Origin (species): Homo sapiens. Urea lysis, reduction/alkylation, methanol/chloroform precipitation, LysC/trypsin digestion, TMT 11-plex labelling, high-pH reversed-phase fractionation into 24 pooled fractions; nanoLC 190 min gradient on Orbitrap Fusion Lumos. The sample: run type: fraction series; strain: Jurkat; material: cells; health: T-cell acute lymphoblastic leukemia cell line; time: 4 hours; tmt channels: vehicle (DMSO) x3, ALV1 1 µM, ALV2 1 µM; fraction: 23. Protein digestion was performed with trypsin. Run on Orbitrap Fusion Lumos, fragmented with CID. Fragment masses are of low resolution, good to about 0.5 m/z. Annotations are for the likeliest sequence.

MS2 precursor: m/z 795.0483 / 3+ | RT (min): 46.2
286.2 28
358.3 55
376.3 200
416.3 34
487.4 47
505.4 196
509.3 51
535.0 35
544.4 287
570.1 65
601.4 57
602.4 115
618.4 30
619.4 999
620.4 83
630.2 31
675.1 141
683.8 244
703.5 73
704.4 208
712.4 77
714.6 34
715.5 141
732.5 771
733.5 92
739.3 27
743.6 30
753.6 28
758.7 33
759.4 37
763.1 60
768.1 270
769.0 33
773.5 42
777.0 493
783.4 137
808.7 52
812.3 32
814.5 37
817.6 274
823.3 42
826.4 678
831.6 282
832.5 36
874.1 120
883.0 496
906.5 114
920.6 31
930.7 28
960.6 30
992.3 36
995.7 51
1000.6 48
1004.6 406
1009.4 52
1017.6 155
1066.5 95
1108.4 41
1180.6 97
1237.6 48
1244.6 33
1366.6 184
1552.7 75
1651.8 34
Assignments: {"376.3": "y1", "416.3": "y5^2", "487.4": "y2-H2O", "505.4": "y2", "509.3": "y7^2", "544.4": "b3", "601.4": "y3-H2O", "602.4": "y9^2 or y3-NH3", "619.4": "y3", "620.4": "y3 13C", "675.1": "b10-H2O^2", "683.8": "b10^2", "703.5": "b11-H2O^2", "704.4": "b4", "712.4": "b11^2", "714.6": "y4-H2O", "715.5": "y4-NH3", "732.5": "y4", "733.5": "y4 13C", "739.3": "y11^2", "768.1": "b12-H2O^2", "773.5": "b5-H2O", "777.0": "b12^2", "814.5": "y5-NH3", "817.6": "b13-H2O^2", "826.4": "b13^2", "831.6": "y5", "832.5": "y5 13C", "874.1": "b14-H2O^2", "883.0": "b14^2", "906.5": "b6", "920.6": "y14^2", "960.6": "y6", "1000.6": "y7-NH3", "1004.6": "b16^2", "1017.6": "y7", "1066.5": "b7", "1180.6": "b8", "1237.6": "b9", "1366.6": "b10", "1552.7": "b12", "1651.8": "b13"}
Peptide call: [+229.1629]-QSVC[+57.0215]SDC[+57.0215]NGEGEVINEK[+229.1629]
Assignment confidence: almost certain, 99%
Other contenders: none
Modified residues: a TMT 6/10/11-plex tag on the N-terminus, carbamidomethylation on C4, carbamidomethylation on C7 and a TMT 6/10/11-plex tag on K17 | Calculated mass: 2382.1197 Da | Matched intensity: 89% | Taxon: Homo sapiens | Precursor neutral mass: 2382.123 Da | Termini: one end was not made by the enzyme | Residues whose order the peaks leave open: Q1-V3, S5-D6